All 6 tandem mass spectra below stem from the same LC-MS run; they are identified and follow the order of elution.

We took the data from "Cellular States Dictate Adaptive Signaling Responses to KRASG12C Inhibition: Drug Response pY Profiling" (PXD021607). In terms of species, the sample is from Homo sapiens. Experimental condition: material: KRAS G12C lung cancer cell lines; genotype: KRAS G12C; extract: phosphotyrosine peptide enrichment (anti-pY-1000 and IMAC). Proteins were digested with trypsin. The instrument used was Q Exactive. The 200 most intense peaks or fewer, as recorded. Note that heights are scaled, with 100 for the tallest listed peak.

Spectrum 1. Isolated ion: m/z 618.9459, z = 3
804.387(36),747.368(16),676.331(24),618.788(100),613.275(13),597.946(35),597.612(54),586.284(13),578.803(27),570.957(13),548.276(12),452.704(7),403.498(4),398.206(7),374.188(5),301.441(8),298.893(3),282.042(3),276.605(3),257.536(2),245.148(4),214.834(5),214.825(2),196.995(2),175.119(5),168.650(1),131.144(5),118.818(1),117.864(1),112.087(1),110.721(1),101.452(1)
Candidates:
- [TMT6plex]-C[Carbamidomethyl]ASQAGM[Oxidation]TAY[Phospho]GTRR (prob. 0.85)
- [TMT6plex]-C[Carbamidomethyl]ASQAGM[Oxidation]T[Phospho]AYGTRR (prob. 0.10)
Mods: a TMT 6/10/11-plex tag on the N-terminus, carbamidomethylation on C1, oxidation on M7 and phosphorylation on Y10
Backbone bonds with an ion: 7 of 13
Protein: Calponin-3 (CNN3, Q15417)
Peak identities for the first candidate: R-NH3 immonium (112.087); tag reporter (131.144); y1 (175.119); y4²⁺ (245.148); y7²⁺ (452.704); b3 (548.276); p-H3PO4³⁺ (586.284); p-CH4SO³⁺ (597.612); p-CH4SO³⁺ 13C (597.946); p-NH3³⁺ (613.275); b4 (676.331); b5 (747.368); b6 (804.387)

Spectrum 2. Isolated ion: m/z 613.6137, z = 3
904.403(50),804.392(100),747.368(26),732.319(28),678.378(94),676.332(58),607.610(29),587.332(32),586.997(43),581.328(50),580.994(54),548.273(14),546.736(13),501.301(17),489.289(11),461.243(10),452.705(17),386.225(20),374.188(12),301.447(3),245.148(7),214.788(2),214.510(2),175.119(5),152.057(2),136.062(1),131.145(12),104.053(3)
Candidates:
- [TMT6plex]-C[Carbamidomethyl]ASQAGMTAY[Phospho]GTRR (prob. 0.98)
Mods: a TMT 6/10/11-plex tag on the N-terminus, carbamidomethylation on C1 and phosphorylation on Y10
Backbone bonds with an ion: 9 of 13
Protein: Calponin-3 (CNN3, Q15417)
Peak identities: M immonium (104.053); tag reporter (131.145); y1 (175.119); y4²⁺ (245.148); y7²⁺ (452.705); b2 (461.243); y4 (489.289); y9²⁺ (546.736); b3 (548.273); p-H2O³⁺ (607.610); b4 (676.332); y5 (732.319); b5 (747.368); b6 (804.392); y7 (904.403)

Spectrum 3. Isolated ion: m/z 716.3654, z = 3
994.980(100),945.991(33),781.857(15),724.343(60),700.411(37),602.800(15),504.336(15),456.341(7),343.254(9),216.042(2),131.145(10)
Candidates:
- [TMT6plex]-LIEDNEY[Phospho]TAREGAK[TMT6plex] (prob. 0.85)
- [TMT6plex]-LIEDNEYT[Phospho]AREGAK[TMT6plex] (prob. 0.05)
Mods: a TMT 6/10/11-plex tag on the N-terminus, phosphorylation on Y7 and a TMT 6/10/11-plex tag on K14
Backbone bonds with an ion: 6 of 13
Protein: Tyrosine-protein kinase Lck (LCK, P06239)
Peak identities for the first candidate: tag reporter (131.145); Y(ph) immonium (216.042); b1 (343.254); b2 (456.341); y3 (504.336); y8²⁺ (602.800); b4 (700.411); y10²⁺ (724.343); y11²⁺ (781.857)

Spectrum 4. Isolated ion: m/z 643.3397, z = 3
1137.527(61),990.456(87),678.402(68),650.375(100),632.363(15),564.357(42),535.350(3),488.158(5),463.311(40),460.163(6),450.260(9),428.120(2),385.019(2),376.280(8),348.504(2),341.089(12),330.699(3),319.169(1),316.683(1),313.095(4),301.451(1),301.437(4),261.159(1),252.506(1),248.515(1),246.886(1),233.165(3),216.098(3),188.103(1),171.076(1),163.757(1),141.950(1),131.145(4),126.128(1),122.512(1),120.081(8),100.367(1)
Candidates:
- [TMT6plex]-GYISPY[Phospho]FINTSK[TMT6plex] (prob. 0.98)
Mods: a TMT 6/10/11-plex tag on the N-terminus, phosphorylation on Y6 and a TMT 6/10/11-plex tag on K12
Backbone bonds with an ion: 8 of 11
Protein: 60 kDa heat shock protein, mitochondrial (HSPD1, P10809)
Peak identities: F immonium (120.081); tag reporter (126.128); tag reporter (131.145); int. NT-CO (188.103); int. NT (216.098); int. FI-CO (233.165); int. FI (261.159); int. PY[Phospho]-CO (313.095); y4-H2O²⁺ (330.699); int. PY[Phospho] (341.089); y1 (376.280); int. SPY[Phospho] (428.120); b2 (450.260); y2 (463.311); int. PY[Phospho]F (488.158); a3 (535.350); y3 (564.357); b4-H2O (632.363); b4 (650.375); y4 (678.402); b6 (990.456); b7 (1137.527)

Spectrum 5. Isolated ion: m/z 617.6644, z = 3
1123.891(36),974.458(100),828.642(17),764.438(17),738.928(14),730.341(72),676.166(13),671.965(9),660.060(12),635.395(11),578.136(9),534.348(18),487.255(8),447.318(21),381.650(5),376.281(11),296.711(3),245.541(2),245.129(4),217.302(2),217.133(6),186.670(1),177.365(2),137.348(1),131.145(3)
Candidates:
- [TMT6plex]-SY[Phospho]GIPFIETSAK[TMT6plex] (prob. 0.99)
Mods: a TMT 6/10/11-plex tag on the N-terminus, phosphorylation on Y2 and a TMT 6/10/11-plex tag on K12
Backbone bonds with an ion: 7 of 11
Peak identities: tag reporter (131.145); int. PF-CO (217.133); int. PF (245.129); y1 (376.281); y2 (447.318); int. PFIE (487.255); y3 (534.348); y4 (635.395); b4 (730.341); y5 (764.438); b6 (974.458)

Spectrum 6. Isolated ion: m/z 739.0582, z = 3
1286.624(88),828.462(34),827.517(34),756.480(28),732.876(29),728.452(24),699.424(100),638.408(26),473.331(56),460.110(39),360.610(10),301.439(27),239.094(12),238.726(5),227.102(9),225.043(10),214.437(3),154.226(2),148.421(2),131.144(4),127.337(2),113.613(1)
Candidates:
- [TMT6plex]-GINTLVTY[Phospho]DMVPEPK[TMT6plex] (prob. 0.90)
Mods: a TMT 6/10/11-plex tag on the N-terminus, phosphorylation on Y8 and a TMT 6/10/11-plex tag on K15
Backbone bonds with an ion: 5 of 14
Protein: Cytochrome c oxidase subunit 5A, mitochondrial (COX5A, P20674)
Peak identities: tag reporter (131.144); int. PE (227.102); int. TY[Phospho]D (460.110); y2 (473.331); y4 (699.424); b5 (728.452); b6 (827.517); b9 (1286.624)